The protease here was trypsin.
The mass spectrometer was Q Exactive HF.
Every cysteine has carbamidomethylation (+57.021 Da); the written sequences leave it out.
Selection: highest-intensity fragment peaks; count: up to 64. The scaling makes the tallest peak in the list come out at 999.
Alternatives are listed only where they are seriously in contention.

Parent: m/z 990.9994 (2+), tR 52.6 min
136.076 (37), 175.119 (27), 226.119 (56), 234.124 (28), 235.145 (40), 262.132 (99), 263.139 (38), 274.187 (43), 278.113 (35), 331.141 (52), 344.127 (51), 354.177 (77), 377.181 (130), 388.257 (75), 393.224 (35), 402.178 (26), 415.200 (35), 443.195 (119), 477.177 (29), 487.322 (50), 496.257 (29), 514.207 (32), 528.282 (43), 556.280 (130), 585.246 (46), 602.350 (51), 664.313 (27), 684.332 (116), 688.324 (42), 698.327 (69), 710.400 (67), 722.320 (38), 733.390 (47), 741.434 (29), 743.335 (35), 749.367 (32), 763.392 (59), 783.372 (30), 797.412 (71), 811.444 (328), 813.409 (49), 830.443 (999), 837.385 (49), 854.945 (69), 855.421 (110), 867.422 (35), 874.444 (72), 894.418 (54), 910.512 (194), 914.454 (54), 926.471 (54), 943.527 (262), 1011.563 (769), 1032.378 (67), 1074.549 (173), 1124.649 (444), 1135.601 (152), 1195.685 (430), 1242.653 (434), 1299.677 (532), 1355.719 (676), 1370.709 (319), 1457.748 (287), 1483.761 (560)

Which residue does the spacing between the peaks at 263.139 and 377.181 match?
Gap of 114.042 observed, consistent with residue mass 114.043 for asparagine (N).

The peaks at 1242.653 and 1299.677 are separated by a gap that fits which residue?
Observed 57.024, residue mass 57.021, matched to glycine (G).

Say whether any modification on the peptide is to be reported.
None.

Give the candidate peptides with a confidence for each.
VYNFSAGPAMLPMDVLQK
Match confidence: 99%

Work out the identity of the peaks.
388.257 → y3
487.322 → y4
602.350 → y5
733.390 → y6
830.443 → y7
943.527 → y8
1242.653 → y11
1299.677 → y12
1370.709 → y13
1457.748 → y14
263.139 → b2
377.181 → b3
813.409 → y7-NH3
664.313 → b6-H2O
722.320 → b7-NH3
235.145 → a2
226.119 → int(AGP)
344.127 → int(PMD)
443.195 → int(PMDV)
556.280 → int(PMDVL)
136.076 → imm(Y)

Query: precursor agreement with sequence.
Error in ppm: -0.3 (calculated m/z 990.9997).

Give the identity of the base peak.
The peak at m/z 830.443 is the ion y7, which here means the last 7 residues (PMDVLQK), charge 1+.

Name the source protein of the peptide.
Phosphoserine aminotransferase (PPAR00522_LOCUS22059, A0A7S0VRF6, Polytomella parva), residues 38 to 55.